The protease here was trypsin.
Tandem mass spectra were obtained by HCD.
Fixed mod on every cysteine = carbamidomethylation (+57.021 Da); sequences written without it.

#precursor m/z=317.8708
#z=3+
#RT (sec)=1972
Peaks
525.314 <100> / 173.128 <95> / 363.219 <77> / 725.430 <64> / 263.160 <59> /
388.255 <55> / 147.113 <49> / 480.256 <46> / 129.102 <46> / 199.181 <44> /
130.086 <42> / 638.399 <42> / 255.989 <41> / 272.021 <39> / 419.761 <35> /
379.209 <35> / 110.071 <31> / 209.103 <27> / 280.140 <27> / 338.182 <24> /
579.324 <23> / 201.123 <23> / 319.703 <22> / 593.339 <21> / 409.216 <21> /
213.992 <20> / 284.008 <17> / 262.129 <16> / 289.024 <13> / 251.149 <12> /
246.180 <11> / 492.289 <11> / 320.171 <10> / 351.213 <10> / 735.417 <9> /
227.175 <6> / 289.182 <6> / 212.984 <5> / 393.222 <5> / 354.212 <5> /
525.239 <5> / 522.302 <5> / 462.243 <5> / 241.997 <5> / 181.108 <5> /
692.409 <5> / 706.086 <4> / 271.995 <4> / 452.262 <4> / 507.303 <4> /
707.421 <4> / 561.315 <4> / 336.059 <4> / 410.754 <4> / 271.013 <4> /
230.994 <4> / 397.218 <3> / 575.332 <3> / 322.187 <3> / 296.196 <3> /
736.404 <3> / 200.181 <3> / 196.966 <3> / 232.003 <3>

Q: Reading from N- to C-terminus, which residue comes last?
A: Lysine, symbol K.

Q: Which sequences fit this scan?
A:
1) ILSLHAAVK | 99%

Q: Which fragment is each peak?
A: {"147.113": "y1+", "246.180": "y2+", "388.255": "y4+", "525.314": "y5+", "263.160": "y5++", "638.399": "y6+", "319.703": "y6++", "725.430": "y7+", "363.219": "y7++", "419.761": "y8++", "227.175": "b2+", "129.102": "y1-H2O+", "130.086": "y1-NH3+", "707.421": "y7-H2O+", "354.212": "y7-H2O++", "410.754": "y8-H2O++", "296.196": "b3-H2O+", "199.181": "a2+", "173.128": "LS-CO internal", "181.108": "HA-CO internal", "201.123": "LS internal", "209.103": "HA internal", "251.149": "LH internal", "280.140": "HAA internal", "320.171": "SLH-H2O internal", "322.187": "LHA internal", "338.182": "SLH internal", "379.209": "HAAV internal", "393.222": "LHAA internal", "409.216": "SLHA internal", "110.071": "immonium H", "200.181": "a2+ isotope"}

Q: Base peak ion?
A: Assignment for m/z 525.314: y5+, i.e. the last 5 residues (HAAVK), charge 1+.

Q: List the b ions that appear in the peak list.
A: b2.

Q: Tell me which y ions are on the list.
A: y1, y2, y4, y5, y6, y7 and y8.

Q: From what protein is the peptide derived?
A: IQ domain-containing protein H (IQCH, Q86VS3), residues 510 to 518.